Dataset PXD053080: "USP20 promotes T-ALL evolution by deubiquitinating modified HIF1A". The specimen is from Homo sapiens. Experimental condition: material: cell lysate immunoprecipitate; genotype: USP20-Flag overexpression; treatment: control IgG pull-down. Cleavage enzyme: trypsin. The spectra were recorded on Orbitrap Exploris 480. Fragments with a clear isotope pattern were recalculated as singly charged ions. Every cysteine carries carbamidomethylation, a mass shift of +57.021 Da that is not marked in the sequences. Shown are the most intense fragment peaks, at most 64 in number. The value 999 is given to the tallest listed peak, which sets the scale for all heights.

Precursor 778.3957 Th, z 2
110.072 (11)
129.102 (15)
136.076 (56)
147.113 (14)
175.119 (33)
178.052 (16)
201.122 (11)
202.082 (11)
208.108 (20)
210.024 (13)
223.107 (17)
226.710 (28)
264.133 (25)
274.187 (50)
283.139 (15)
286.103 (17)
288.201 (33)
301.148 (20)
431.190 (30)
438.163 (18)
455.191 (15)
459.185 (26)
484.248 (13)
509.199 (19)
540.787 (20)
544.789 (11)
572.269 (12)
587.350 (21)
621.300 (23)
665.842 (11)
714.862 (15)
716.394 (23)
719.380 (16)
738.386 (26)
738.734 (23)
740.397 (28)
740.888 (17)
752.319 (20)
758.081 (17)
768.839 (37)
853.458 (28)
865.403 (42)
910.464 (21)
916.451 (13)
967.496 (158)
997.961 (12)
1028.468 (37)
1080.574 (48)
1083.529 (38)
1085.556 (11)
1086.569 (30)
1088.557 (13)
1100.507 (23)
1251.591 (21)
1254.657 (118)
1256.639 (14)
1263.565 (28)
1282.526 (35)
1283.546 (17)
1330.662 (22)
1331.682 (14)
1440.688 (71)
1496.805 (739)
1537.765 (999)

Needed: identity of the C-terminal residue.
Arginine, written R.

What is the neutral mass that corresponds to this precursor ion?
The expression (m/z − 1.00728) × 2 evaluates to 1554.777 Da.

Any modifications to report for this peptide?
None to report.

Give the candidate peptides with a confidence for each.
QPSYIGGHEGLELR (99%)

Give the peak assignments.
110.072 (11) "imm(H)"
129.102 (15) "?"
136.076 (56) "imm(Y)"
147.113 (14) "?"
175.119 (33) "y1+"
178.052 (16) "?"
201.122 (11) "?"
202.082 (11) "?"
208.108 (20) "b2-H2O+"
210.024 (13) "?"
223.107 (17) "?"
226.710 (28) "?"
264.133 (25) "?"
274.187 (50) "?"
283.139 (15) "?"
286.103 (17) "?"
288.201 (33) "y2+"
301.148 (20) "?"
431.190 (30) "?"
438.163 (18) "?"
455.191 (15) "?"
459.185 (26) "b4-NH3+"
484.248 (13) "y9++"
509.199 (19) "?"
540.787 (20) "y10++"
544.789 (11) "?"
572.269 (12) "b5-NH3+"
587.350 (21) "y5+"
621.300 (23) "?"
665.842 (11) "y12++"
714.862 (15) "?"
716.394 (23) "y6+"
719.380 (16) "?"
738.386 (26) "?"
738.734 (23) "?"
740.397 (28) "?"
740.888 (17) "?"
752.319 (20) "?"
758.081 (17) "?"
768.839 (37) "?"
853.458 (28) "y7+"
865.403 (42) "?"
910.464 (21) "y8+"
916.451 (13) "?"
967.496 (158) "y9+"
997.961 (12) "?"
1028.468 (37) "?"
1080.574 (48) "y10+"
1083.529 (38) "?"
1085.556 (11) "?"
1086.569 (30) "?"
1088.557 (13) "?"
1100.507 (23) "?"
1251.591 (21) "?"
1254.657 (118) "?"
1256.639 (14) "?"
1263.565 (28) "?"
1282.526 (35) "?"
1283.546 (17) "?"
1330.662 (22) "y12+"
1331.682 (14) "?"
1440.688 (71) "?"
1496.805 (739) "?"
1537.765 (999) "?"

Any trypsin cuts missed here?
Missed sites: 0.

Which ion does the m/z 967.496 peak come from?
What appears at m/z 967.496 is y9+, namely the last 9 residues (GGHEGLELR), charge 1+.